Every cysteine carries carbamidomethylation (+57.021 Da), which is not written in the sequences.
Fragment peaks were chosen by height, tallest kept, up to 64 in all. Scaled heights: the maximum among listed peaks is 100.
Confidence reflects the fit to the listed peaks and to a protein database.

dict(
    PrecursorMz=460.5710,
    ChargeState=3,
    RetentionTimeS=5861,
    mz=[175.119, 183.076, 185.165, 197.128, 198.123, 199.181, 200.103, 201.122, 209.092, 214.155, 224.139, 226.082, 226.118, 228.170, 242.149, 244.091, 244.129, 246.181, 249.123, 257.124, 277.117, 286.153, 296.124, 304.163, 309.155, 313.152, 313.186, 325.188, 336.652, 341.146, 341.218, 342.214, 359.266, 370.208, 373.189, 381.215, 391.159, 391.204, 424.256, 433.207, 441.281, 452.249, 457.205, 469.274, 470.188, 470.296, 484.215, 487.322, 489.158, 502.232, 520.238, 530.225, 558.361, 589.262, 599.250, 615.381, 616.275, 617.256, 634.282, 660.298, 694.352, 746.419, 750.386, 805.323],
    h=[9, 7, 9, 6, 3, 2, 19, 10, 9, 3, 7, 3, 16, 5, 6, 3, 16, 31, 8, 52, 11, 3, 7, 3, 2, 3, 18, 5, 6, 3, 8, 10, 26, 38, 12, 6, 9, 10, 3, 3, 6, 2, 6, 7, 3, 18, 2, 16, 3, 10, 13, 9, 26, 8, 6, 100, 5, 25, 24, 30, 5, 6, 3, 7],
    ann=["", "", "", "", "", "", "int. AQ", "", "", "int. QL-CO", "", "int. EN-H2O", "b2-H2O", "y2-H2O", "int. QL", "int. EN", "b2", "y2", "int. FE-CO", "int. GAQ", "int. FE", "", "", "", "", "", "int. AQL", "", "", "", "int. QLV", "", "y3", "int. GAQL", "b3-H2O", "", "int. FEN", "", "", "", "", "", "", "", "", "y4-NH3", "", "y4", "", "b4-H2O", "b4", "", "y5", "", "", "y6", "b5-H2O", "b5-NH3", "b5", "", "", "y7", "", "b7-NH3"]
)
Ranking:
1) DKFENMGAQLVK, 99%
Modified residues: none; Chemical formula: C60H98N16O19S; Precursor error: -0.2 ppm; Share of listed intensity explained: 71%; Organism: Pseudomonas aeruginosa; Neutral mass: 1378.691 Da; Order taken from the database: D1-K2, F3-E4, V11-K12

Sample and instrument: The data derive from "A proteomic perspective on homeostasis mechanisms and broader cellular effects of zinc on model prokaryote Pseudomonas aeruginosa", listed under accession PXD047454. The sample under study is from Pseudomonas aeruginosa PAO1. The sample: material: cells; medium: M9 minimal medium; time: 16 h (mid-log phase). The protease here was trypsin. Measured on Q Exactive.